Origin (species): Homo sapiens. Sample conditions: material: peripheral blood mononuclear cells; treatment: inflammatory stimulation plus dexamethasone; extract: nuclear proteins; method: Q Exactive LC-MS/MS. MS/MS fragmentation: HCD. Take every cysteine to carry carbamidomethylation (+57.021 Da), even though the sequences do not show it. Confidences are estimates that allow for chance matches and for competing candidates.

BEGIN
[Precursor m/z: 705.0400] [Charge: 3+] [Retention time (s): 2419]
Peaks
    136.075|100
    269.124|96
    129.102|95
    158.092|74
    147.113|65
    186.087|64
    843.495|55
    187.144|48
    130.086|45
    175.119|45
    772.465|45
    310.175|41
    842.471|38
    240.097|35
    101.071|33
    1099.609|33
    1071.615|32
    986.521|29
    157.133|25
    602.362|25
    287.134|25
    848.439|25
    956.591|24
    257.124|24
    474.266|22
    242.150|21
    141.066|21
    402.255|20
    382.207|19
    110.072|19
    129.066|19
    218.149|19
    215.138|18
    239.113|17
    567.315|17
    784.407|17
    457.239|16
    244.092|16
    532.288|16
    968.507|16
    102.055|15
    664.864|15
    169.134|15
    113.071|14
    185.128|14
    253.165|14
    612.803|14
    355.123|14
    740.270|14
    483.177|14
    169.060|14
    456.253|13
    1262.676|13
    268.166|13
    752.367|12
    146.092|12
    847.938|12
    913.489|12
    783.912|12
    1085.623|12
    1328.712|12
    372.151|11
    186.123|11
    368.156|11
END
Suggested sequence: NATIQQQDQELAGLKQQAK via the M+1 peak
Certainty: 0.90
Bonds covered: 11 of 18
Protein: Nuclear mitotic apparatus protein 1 (NUMA1, Q14980)
Residues: 511-529
Protein's organism: Homo sapiens
Precursor neutral mass: 2112.098 Da (M+1 peak)
Explained peaks: 269.124: b3-H2O; 129.102: y1-H2O; 158.092: a2; 147.113: y1; 186.087: b2; 843.495: y8; 187.144: int TI-CO; 130.086: y1-NH3; 772.465: y7; 101.071: imm(Q); 157.133: int LA-CO; 602.362: y5; 287.134: b3; 848.439: y15-NH3(2+); 956.591: y9; 257.124: int QQ; 474.266: y4; 242.150: int IQ; 382.207: b4-H2O; 129.066: int AG; 218.149: y2; 215.138: int TI; 784.407: y14-H2O(2+) M+1; 457.239: y4-NH3; 244.092: int QD; 102.055: imm(E); 664.864: y12(2+); 185.128: int LA; 169.060: b2-NH3; 456.253: y4-H2O; 847.938: y15-H2O(2+); 913.489: y16(2+); 783.912: y14-H2O(2+); 1085.623: y10; 1328.712: y12; 372.151: int QQD